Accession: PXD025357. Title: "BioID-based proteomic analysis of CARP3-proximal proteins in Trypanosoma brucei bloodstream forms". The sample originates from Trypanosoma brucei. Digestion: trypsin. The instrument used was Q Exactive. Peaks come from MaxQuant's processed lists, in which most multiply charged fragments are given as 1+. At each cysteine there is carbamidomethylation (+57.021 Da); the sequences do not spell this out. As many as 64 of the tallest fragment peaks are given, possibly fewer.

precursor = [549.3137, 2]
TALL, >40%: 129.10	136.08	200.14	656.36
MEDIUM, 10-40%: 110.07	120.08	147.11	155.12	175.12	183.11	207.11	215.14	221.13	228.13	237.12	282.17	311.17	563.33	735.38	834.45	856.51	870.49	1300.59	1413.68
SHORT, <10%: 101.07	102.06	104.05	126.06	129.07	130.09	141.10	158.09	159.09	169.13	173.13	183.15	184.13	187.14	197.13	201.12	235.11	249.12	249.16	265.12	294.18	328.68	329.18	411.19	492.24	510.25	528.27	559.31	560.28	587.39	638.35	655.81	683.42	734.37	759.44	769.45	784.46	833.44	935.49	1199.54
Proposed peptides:
- NITLPPDTVK, 99%
Elemental formula: C49H84N12O16
Theoretical neutral mass: 1096.6128 Da
Error: +0.0 ppm
Explained intensity: 41%
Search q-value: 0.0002
Protein: Eukaryotic translation initiation factor 3 subunit 7-like protein (Tb06.26G9.950, Q587A3)
Species: Trypanosoma brucei
Observed mass: 1096.613 Da
Assigned peaks:
  656.36 y6
  200.14 a2
  129.10 y1-H2O
  870.49 y8
  311.17 b3-H2O
  228.13 b2
  147.11 y1
  638.35 y6-H2O
  769.45 y7
  130.09 y1-NH3
  329.18 b3
  559.31 y5
  734.37 b7-NH3
  328.68 y6 2+
  510.25 internal-PPDTV
  411.19 internal-PPDT